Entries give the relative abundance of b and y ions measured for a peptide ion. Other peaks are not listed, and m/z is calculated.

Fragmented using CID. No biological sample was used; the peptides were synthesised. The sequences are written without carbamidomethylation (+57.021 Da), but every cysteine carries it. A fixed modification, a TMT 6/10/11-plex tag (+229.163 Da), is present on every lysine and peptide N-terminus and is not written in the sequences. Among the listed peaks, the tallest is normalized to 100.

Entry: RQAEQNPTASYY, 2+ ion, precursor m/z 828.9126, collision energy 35
345.145 6 y2
386.271 4 b1
478.759 21 b6++
503.214 1 y4
514.330 2 b2
527.286 11 b7++
577.809 40 b8++
585.367 7 b3
604.261 24 y5
613.328 44 b9++
656.844 100 b10++
701.314 23 y6
714.410 22 b4
738.376 42 b11++
842.468 14 b5
943.416 2 y8
956.511 56 b6
1154.612 8 b8
1225.649 15 b9
1312.681 8 b10

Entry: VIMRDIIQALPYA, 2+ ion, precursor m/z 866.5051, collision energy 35
329.239 2 b1
350.171 15 y3
463.255 3 y4
479.291 3 b6++
535.833 2 b7++
573.363 2 b3
599.863 21 b8++
635.381 55 b9++
662.351 3 y6
691.923 100 b10++
702.389 2 y12++
729.464 8 b4
740.450 11 b11++
775.435 6 y7
821.981 15 b12++
844.491 25 b5
957.575 3 b6
1070.659 8 b7
1159.647 3 y10
1198.718 6 b8
1269.755 9 b9
1290.688 3 y11
1382.839 57 b10
1403.771 3 y12

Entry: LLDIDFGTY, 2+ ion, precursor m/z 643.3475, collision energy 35
283.129 20 y2
340.150 27 y3
456.338 7 b2
487.219 33 y4
571.365 13 b3
602.246 27 y5
684.449 33 b4
799.476 93 b5
946.545 100 b6
1003.566 67 b7
1104.614 80 b8

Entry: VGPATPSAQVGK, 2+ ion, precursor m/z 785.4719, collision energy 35
329.239 22 b1
376.276 7 y1
386.260 16 b2
433.297 25 y2
458.277 3 y7++
483.313 2 b3
508.801 2 y8++
532.366 14 y3
554.350 17 b4
592.845 1 y10++
621.356 8 y11++
655.398 56 b5
660.424 9 y4
731.461 8 y5
752.450 1 b6
818.493 5 y6
839.482 4 b7
910.520 7 b8
915.546 100 y7
1016.594 14 y8
1038.578 13 b9
1087.631 3 y9
1137.646 15 b10
1184.684 29 y10
1194.668 6 b11
1241.705 57 y11

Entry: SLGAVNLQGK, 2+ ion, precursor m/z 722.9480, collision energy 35
317.202 48 b1
376.276 32 y1
430.286 48 b2
433.297 84 y2
444.279 2 y6++
487.308 41 b3
558.345 83 b4
561.356 66 y3
564.851 5 y9++
657.413 87 b5
674.440 52 y4
771.456 63 b6
788.483 100 y5
884.540 42 b7
887.551 50 y6
958.588 24 y7
1012.599 48 b8
1015.610 79 y8
1069.620 19 b9
1128.694 29 y9

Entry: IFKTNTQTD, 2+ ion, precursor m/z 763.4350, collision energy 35
343.254 13 b1
464.199 1 y4
474.818 6 b4++
490.323 6 b2
518.777 7 y7++
531.839 21 b5++
578.242 2 y5
582.363 21 b6++
592.311 1 y8++
646.392 100 b7++
679.289 2 y6
696.916 57 b8++
847.581 6 b3
948.628 3 b4
1036.547 9 y7
1062.671 6 b5
1163.719 5 b6
1183.616 24 y8

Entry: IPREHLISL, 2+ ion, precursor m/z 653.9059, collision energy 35
219.134 1 y2
343.254 26 b1
363.229 2 b4++
431.758 20 b5++
440.307 1 b2
482.782 2 y8++
488.301 66 b6++
544.843 100 b7++
582.361 5 y5
588.359 26 b8++
596.408 7 b3
725.451 7 b4
862.510 5 b5
964.557 74 y8
975.594 6 b6
1088.678 2 b7

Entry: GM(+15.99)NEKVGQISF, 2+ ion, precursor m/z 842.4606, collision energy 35
287.192 2 b1
366.202 1 y3
434.227 2 b2
517.789 9 b5++
548.270 2 b3
567.323 20 b6++
595.834 8 b7++
650.351 5 y6
659.863 90 b8++
677.313 12 b4
716.405 100 b9++
759.921 64 b10++
1007.609 21 y7
1034.570 6 b5
1133.639 6 b6
1136.651 5 y8
1190.660 2 b7
1250.694 4 y9
1318.719 2 b8

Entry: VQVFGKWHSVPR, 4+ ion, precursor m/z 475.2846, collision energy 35
175.119 4 y1
272.172 7 y2
298.169 13 y5++
329.239 7 b1
371.240 11 y3
391.209 5 y6++
399.235 10 y8+++
448.258 18 y9+++
457.297 43 b2
458.272 100 y4
481.280 8 y10+++
509.966 18 b9+++
523.967 3 y11+++
542.989 5 b10+++
556.366 49 b3
559.360 87 b6++
569.838 10 y7++
575.340 15 b11+++
595.331 34 y5
598.349 68 y8++
652.400 94 b7++
671.883 36 y9++
703.434 5 b4
720.929 2 b8++
721.417 8 y10++
760.456 2 b5
764.445 1 b9++
781.410 5 y6
785.446 3 y11++